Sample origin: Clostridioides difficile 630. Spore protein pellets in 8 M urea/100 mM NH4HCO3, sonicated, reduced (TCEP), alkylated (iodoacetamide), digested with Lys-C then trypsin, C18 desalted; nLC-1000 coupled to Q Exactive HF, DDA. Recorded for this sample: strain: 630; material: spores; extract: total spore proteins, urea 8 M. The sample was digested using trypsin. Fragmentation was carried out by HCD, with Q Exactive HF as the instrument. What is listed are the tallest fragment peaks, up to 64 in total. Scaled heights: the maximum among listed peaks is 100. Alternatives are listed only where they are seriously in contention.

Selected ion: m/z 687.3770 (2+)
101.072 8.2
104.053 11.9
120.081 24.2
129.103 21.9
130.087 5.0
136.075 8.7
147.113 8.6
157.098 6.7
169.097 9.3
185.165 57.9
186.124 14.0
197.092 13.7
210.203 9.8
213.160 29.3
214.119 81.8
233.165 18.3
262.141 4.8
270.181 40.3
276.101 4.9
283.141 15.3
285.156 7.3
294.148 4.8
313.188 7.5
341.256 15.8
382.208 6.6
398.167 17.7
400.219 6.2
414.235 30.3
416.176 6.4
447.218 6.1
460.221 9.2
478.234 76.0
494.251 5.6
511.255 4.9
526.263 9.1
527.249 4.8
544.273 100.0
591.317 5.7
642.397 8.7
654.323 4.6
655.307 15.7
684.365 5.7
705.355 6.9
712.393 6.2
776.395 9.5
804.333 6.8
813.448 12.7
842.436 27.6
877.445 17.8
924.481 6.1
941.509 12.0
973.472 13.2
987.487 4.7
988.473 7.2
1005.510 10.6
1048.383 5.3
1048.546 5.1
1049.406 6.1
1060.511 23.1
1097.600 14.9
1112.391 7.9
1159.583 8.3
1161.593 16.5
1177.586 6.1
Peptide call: IVGVQTANIPSM(ox)K 99%
Calculated monoisotopic mass: 1372.7384 Da
Error: +0.7 ppm
Bond coverage: 10 of 12
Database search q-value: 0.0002
Protein: L-threonine dehydratase catabolic TdcB (tdcB, Q182J9)
Position in protein: 201-213
Protein's organism: Clostridioides difficile
Residues the ladder does not order: I1-V2, P10-S11
Assigned peaks:
- 101.072: Imm-Q
- 104.053: Imm-M
- 129.103: y1-18
- 130.087: y1-17
- 147.113: y1
- 157.098: internal VG
- 185.165: a2
- 213.160: b2
- 270.181: b3
- 285.156: internal GVQ
- 294.148: y2
- 414.235: y4-64
- 460.221: y4-18
- 478.234: y4
- 494.251: y9-18^2
- 544.273: y10-17^2
- 591.317: y5
- 705.355: y6
- 776.395: y7
- 813.448: y8-64
- 877.445: y8
- 941.509: y9-64
- 987.487: y9-18
- 988.473: y9-17
- 1005.510: y9
- 1097.600: y11-64
- 1161.593: y11
Looks chimeric with: VNVSMGLQPGQDK (2+), giving b2 214.119, y2 262.141, b3 313.188, b4 400.219, y4 447.218, y8 842.436, y9 973.472, y10 1060.511, y11 1159.583